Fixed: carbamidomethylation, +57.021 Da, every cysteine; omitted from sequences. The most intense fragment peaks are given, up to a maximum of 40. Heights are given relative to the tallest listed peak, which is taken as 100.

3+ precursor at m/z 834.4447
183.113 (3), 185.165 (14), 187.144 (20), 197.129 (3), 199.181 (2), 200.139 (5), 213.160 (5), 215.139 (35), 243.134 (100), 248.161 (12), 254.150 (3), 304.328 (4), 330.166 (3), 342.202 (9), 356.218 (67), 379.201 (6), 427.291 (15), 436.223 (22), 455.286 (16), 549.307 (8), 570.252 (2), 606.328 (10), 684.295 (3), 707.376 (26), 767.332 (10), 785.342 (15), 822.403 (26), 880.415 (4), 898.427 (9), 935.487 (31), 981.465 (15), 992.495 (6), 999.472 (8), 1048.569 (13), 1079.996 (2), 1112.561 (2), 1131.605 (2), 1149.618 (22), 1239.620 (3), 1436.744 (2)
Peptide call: IELVPNKDDNTLTILDTGIGMTK (confident)
Chemical formula: C108H185N27O38S | Theoretical neutral mass: 2500.3095 Da | Precursor mass error: +1.1 ppm | Explained intensity: 80% | Bond coverage: 14 of 22 | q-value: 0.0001 | Neutral mass: 2500.312 Da | Residues the ladder does not order: I1-E2, P5-T11, T22-K23
Fragment matches:
ion	m/z
internal LV-28	185.17
internal VP	197.13
internal LV	213.16
a(2)	215.14
b(2)	243.13
y(2)	248.16
internal LDT	330.17
internal ELV	342.20
b(3)	356.22
y(3)	379.20
a(4)	427.29
y(4)	436.22
b(4)	455.29
y(5)	549.31
internal PNKDD	570.25
y(6)	606.33
internal PNKDDN	684.30
y(7)	707.38
y(8)	822.40
y(9)	935.49
y(10)	1048.57
y(11)-18	1131.61
y(11)	1149.62
b(11)	1239.62

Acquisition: Digestion protease: trypsin. Data were collected on Q Exactive.